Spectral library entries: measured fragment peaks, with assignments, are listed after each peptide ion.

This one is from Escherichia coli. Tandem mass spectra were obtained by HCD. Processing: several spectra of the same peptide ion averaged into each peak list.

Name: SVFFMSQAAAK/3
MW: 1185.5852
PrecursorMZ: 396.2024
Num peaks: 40
114.090 71
120.079 999 Imm-F
120.090 88
129.100 160 y1-18
130.085 101 y1-17
143.080 49 int AA
143.116 39
147.111 204 y1
159.111 931 a2
171.111 115
178.304 77
178.323 156
187.105 299 b2
200.138 43 y2-18
201.122 42 y2-17
203.116 53
216.095 80 int SQ
218.147 247 y2
251.119 58
267.146 450 int FF-28
284.195 89
287.133 74 int SQA
289.153 92
289.184 222 y3
295.141 174 int FF
316.163 46 b3-18
334.172 336 b3
348.135 38
358.171 35 int SQAA
360.220 346 y4
453.247 48 a4
471.252 175 y5-17
481.238 76 b4
488.279 65 y5
522.267 43
558.287 45 y6-17
575.309 237 y6
688.341 60 y7-18
706.347 158 y7
853.417 53 y8
Certainty: 99%

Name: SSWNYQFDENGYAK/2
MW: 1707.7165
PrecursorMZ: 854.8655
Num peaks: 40
129.103 151 y1-18
130.066 104
136.076 192 Imm-Y
147.077 94 a2
147.113 125 y1
159.092 823 Imm-W
175.120 141
187.088 79
211.145 77
212.104 105
218.151 107 y2
229.156 87
230.114 129
244.130 999
246.133 76
284.103 140
300.157 102
302.171 133
314.173 124
331.163 97
334.178 122
343.139 146 b3-18
360.193 126
365.220 97
438.235 95 y4
440.252 242
481.246 93
552.279 113 y5
568.246 170
594.329 135
626.344 81
638.259 78 b5
681.321 139 y6
718.309 82
796.350 193 y7
943.421 361 y8
1054.454 186 y9-17
1071.476 218 y9
1234.541 224 y10
1348.582 159 y11
Certainty: 99%

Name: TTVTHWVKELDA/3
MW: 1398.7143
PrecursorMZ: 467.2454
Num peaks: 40
101.072 117
102.056 160 Imm-E
110.072 800 Imm-H
112.077 169
116.072 154
120.082 406
129.103 727
130.087 999
136.077 500
147.114 182
157.098 376
159.093 213 Imm-W
173.130 438
175.107 641 a2
183.150 145
185.093 171 b2-18
197.130 118
203.104 380 b2
205.083 331 y2
215.140 139
219.151 132
229.120 145
239.116 297
249.161 324
277.157 137
338.184 172 int VTH
361.201 166
499.262 470 y8(2+)
512.739 119
545.308 200
549.786 250 y9(2+)
575.306 271 y5
599.320 206 y10(2+)
649.846 148 y11(2+)
658.393 405
674.377 242 y6
688.368 170
771.409 120
821.453 141
860.457 282 y7
Certainty: 99%

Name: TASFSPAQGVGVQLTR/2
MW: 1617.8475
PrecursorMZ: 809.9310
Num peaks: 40
120.081 691 Imm-F
129.103 189
136.076 291
145.097 158 a2
173.092 231 b2
173.129 296
175.119 152 y1
186.087 218
187.071 167
201.124 381
204.098 173
207.113 175
215.354 210
219.097 186
221.129 180
228.134 456
232.141 333
233.165 274
242.114 282 b3-18
260.124 159 b3
261.160 278
327.203 194
330.179 440
348.192 222
349.196 227
448.217 218
561.296 308
563.327 252 y11(2+)
660.370 441
673.401 285 y6
773.457 250
829.493 406 y8
844.492 655
943.559 180
957.552 175 y9
1057.601 183
1108.588 165
1125.640 999 y11
1171.641 159
1212.668 280 y12
Certainty: 99%

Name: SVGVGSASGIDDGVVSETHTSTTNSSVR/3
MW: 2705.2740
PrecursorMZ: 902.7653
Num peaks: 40
187.108 583 b2
198.087 163
199.107 103
226.118 153 b3-18
241.082 136
244.129 999 b3
254.150 189
283.140 134
285.119 102
288.082 147 int DDG
301.151 109 int GVGS
312.049 233
315.202 261
330.059 238
387.152 132 int DDGV
430.241 162 y4-18
474.266 411
545.272 104 y10(2+)
663.341 136 y6
703.830 134 y13(2+)
753.363 171 y14(2+)
764.389 167 y7
831.406 241 y16(2+)
851.421 409 y8
888.919 149 y17(2+)
946.434 244 y18(2+)
952.470 509 y9
1031.487 219 y20(2+)
1066.497 109 y21-17(2+)
1075.005 282 y21(2+)
1089.528 370 y10
1110.519 141 y22(2+)
1154.538 104
1173.551 128
1182.551 279 y24(2+)
1190.576 357 y11
1319.616 179 y12
1406.650 625 y13
1505.720 408 y14
1661.809 150 y16
Certainty: 99%